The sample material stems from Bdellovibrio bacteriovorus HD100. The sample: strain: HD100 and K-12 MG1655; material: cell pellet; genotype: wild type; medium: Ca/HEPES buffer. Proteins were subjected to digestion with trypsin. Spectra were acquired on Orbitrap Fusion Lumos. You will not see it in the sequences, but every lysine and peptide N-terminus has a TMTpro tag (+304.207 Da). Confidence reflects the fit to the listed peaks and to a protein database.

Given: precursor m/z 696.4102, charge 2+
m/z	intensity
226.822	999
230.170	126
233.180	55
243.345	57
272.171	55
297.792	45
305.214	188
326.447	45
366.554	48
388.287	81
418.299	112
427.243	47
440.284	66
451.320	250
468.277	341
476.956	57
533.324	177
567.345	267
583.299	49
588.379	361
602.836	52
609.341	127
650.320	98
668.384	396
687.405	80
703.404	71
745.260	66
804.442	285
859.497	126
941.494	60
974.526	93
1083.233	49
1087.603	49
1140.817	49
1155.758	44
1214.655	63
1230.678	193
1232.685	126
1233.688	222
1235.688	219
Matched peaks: {"451.320": "y1", "588.379": "y2", "703.404": "y3", "859.497": "y5", "974.526": "y6", "418.299": "b1", "533.324": "b2", "804.442": "b5", "941.494": "b6", "687.405": "precursor-H2O++", "305.214": "cleaved tag"}
Suggested sequence: IDGVDHK - 0.98
Modifications: only the fixed ones
Precursor error: -0.5 ppm
Intensity explained: 31%
Bonds covered: 5 of 6
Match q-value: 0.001
Organism: Bdellovibrio bacteriovorus
Measured neutral mass: 1390.806 Da
Order not shown by the fragments: G3-V4